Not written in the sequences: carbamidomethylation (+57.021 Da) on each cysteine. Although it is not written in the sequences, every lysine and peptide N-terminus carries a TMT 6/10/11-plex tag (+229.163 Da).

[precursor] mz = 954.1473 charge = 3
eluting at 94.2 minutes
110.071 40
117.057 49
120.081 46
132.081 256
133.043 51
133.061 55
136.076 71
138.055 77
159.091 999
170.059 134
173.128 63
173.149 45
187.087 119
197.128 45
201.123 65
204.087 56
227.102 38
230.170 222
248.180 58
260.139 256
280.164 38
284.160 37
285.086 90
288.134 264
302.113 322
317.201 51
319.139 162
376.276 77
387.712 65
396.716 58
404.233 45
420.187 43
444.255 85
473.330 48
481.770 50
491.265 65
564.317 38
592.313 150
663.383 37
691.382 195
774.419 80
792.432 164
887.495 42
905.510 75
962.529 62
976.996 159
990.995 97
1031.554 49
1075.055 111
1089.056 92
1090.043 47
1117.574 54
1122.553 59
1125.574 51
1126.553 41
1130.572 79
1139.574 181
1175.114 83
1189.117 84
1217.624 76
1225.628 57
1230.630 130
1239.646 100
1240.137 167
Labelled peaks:
133.061,y1
319.139,y2
420.187,y3
317.201,b1
404.233,b2
491.265,b3
592.313,b4
691.382,b5
792.432,b6
905.510,b7
962.529,b8
1122.553,b9
302.113,y2-NH3
774.419,b6-H2O
887.495,b7-H2O
564.317,a4
663.383,a5
133.043,imm. C(cam)
136.076,imm. Y
159.091,imm. W
230.170,whole tag
Ranking: {"SSSTVTLGCLVSSYM[Oxidation]PEPVTVTWN": "75%", "SSSTVTLGCLVSSYMP[Oxidation]EPVTVTWN": "5%", "SSSTVTLGCLVSSYMPEP[Oxidation]VTVTWN": "5%"}
Positional isomers that this scan does not fully resolve.
Precursor neutral mass: 2859.420 Da

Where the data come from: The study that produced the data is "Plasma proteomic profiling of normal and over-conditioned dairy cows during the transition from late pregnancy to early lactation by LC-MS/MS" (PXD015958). Material from Bos taurus was analysed. The proteins had been digested by trypsin. The mass spectrometer was Q Exactive Plus.